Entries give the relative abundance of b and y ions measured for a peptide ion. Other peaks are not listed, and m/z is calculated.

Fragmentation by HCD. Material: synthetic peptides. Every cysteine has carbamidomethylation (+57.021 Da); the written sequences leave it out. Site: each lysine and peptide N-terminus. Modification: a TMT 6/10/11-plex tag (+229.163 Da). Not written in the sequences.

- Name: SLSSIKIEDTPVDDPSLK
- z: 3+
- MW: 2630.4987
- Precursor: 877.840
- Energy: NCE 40
"m/e","abundance","annotation"
"317.202","15","b1"
"376.276","31","y1"
"430.286","9","b2"
"489.360","11","y2"
"517.318","12","b3"
"537.850","18","b6^2+"
"576.392","8","y3"
"594.392","7","b7^2+"
"604.350","16","b4"
"658.913","9","b8^2+"
"673.445","100","y4"
"716.427","54","b9^2+"
"717.434","13","b5"
"766.950","8","b10^2+"
"788.472","11","y5"
"815.477","2","b11^2+"
"865.011","2","b12^2+"
"903.498","6","y6"
"922.524","5","b13^2+"
"958.043","1","y13^2+"
"980.038","9","b14^2+"
"1002.567","5","y7"
"1074.692","5","b6"
"1099.620","8","y8"
"1187.776","2","b7"
"1200.667","5","y9"
"1315.694","1","y10"
"1316.819","2","b8"
"1431.846","6","b9"
"1444.737","1","y11"
"1532.894","1","b10"

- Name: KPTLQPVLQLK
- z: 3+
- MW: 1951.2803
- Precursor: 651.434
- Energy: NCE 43
"m/e","abundance","annotation"
"294.218","11","b1^2+"
"342.744","3","b2^2+"
"376.276","57","y1"
"393.268","37","b3^2+"
"415.289","1","y5^2+"
"449.810","36","b4^2+"
"489.360","46","y2"
"513.839","100","b5^2+"
"562.366","8","b6^2+"
"587.428","38","b1"
"611.900","11","b7^2+"
"617.418","29","y3"
"668.442","3","b8^2+"
"684.481","1","b2"
"730.502","30","y4"
"785.529","6","b3"
"829.571","5","y5"
"898.613","9","b4"
"926.624","16","y6"
"1026.671","9","b5"

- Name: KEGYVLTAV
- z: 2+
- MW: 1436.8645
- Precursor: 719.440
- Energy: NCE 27
"m/e","abundance","annotation"
"189.123","5","y2"
"290.171","5","y3"
"403.255","3","y4"
"468.781","10","b4^2+"
"518.316","36","b5^2+"
"574.858","71","b6^2+"
"587.428","2","b1"
"625.381","100","b7^2+"
"660.900","82","b8^2+"
"716.471","2","b2"
"936.555","2","b4"
"1035.624","6","b5"
"1148.708","7","b6"
"1249.756","1","b7"

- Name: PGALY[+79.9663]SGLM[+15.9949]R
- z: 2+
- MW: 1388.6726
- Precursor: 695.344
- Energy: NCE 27
"m/e","abundance","annotation"
"175.119","100","y1"
"322.154","29","y2"
"384.244","40","b2"
"435.238","15","y3"
"455.282","42","b3"
"492.260","10","y4"
"568.366","31","b4"
"579.292","15","y5"
"811.395","15","b5"
"822.322","13","y6"
"898.427","15","b6"
"935.406","19","y7"
"955.449","33","b7"
"1006.443","18","y8"
"1063.464","14","y9"
"1068.533","55","b8"
"1215.568","38","b9"

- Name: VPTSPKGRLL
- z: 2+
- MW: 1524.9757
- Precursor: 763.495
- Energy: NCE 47
"m/e","abundance","annotation"
"245.186","3","y2"
"329.239","100","b1"
"401.287","6","y3"
"426.291","3","b2"
"458.309","10","y4"
"527.339","8","b3"
"599.379","11","y9^2+"
"614.371","6","b4"
"912.619","18","y6"
"999.651","11","y7"
"1100.699","8","y8"
"1197.752","61","y9"

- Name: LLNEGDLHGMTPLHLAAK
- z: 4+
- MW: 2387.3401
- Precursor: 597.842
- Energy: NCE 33
"m/e","abundance","annotation"
"343.254","6","b1"
"376.276","21","y1"
"384.750","19","y5^2+"
"447.313","44","y2"
"456.338","5","b2"
"468.938","12","y11^3+"
"489.819","7","y7^2+"
"506.632","8","y12^3+"
"518.350","100","y3"
"540.342","6","y8^2+"
"561.311","16","b8^2+"
"570.381","7","b3"
"586.645","31","b14^3+"
"589.822","21","b9^2+"
"624.340","8","b15^3+"
"631.434","56","y4"
"634.373","23","y10^2+"
"655.342","14","b10^2+"
"699.424","5","b4"
"702.903","10","y11^2+"
"705.866","41","b11^2+"
"754.392","7","b12^2+"
"768.493","7","y5"
"810.935","83","b13^2+"
"871.472","42","b6"
"984.556","22","b7"

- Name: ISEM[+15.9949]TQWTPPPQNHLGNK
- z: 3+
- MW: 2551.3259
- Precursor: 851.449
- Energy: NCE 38
"m/e","abundance","annotation"
"343.254","18","b1"
"376.276","16","y1"
"399.245","7","y5^2+"
"430.286","9","b2"
"456.267","5","y6^2+"
"490.319","8","y2"
"520.296","3","y7^2+"
"547.340","72","y3"
"559.329","28","b3"
"568.822","33","y8^2+"
"617.349","100","y9^2+"
"660.424","43","y4"
"665.875","54","y10^2+"
"706.364","19","b4"
"716.399","2","y11^2+"
"797.483","21","y5"
"807.412","13","b5"
"911.526","12","y6"
"935.471","36","b6"
"1039.585","6","y7"
"1121.550","9","b7"
"1136.637","30","y8"
"1222.598","9","b8"
"1233.690","22","y9"
"1330.743","14","y10"

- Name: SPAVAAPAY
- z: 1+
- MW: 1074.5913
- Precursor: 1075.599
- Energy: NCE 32
"m/e","abundance","annotation"
"253.118","2","y2"
"317.202","40","b1"
"350.171","12","y3"
"414.255","1","b2"
"421.208","3","y4"
"485.292","46","b3"
"584.361","72","b4"
"655.398","100","b5"
"726.435","51","b6"
"759.404","2","y8"
"823.488","1","b7"
"894.525","2","b8"

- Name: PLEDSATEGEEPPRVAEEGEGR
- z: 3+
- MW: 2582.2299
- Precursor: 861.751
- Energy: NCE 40
"m/e","abundance","annotation"
"175.119","27","y1"
"181.095","2","y3^2+"
"232.140","55","y2"
"327.223","2","b1"
"361.183","2","y3"
"418.204","31","y4"
"440.307","17","b2"
"501.752","4","y9^2+"
"547.247","20","y5"
"550.278","6","y10^2+"
"569.350","16","b3"
"598.805","100","y11^2+"
"663.326","12","y12^2+"
"676.290","5","y6"
"684.377","39","b4"
"747.327","16","y7"
"756.358","16","y14^2+"
"771.409","21","b5"
"820.879","4","y15^2+"
"842.446","23","b6"
"846.395","21","y8"
"869.428","3","b14^2+"
"871.403","4","y16^2+"
"906.922","4","y17^2+"
"943.493","15","b7"
"950.438","32","y18^2+"
"1007.951","8","y19^2+"
"1072.536","13","b8"
"1083.524","10","b18^2+"
"1129.557","11","b9"
"1196.602","13","y11"
"1205.066","13","b21^2+"
"1258.600","16","b10"
"1387.643","10","b11"

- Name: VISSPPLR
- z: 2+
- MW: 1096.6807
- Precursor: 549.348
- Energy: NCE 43
"m/e","abundance","annotation"
"175.119","100","y1"
"288.203","2","y2"
"329.239","59","b1"
"385.256","6","y3"
"442.323","25","b2"
"482.309","34","y4"
"529.355","35","b3"
"569.341","9","y5"
"616.387","82","b4"
"656.373","17","y6"
"713.440","1","b5"
"769.457","27","y7"

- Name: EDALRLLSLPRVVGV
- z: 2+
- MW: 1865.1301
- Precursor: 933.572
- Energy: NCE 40
"m/e","abundance","annotation"
"175.108","10","y2"
"274.176","6","y3"
"359.213","31","b1"
"474.240","68","b2"
"529.346","8","y5"
"545.277","23","b3"
"564.335","11","b8^2+"
"620.877","22","b9^2+"
"626.398","31","y6"
"658.361","18","b4"
"696.956","100","y13^2+"
"747.454","36","b11^2+"
"754.470","33","y14^2+"
"814.462","13","b5"
"826.515","32","y8"
"875.033","17","b14^2+"
"939.599","23","y9"
"1052.683","36","y10"
"1127.662","13","b8"
"1240.746","15","b9"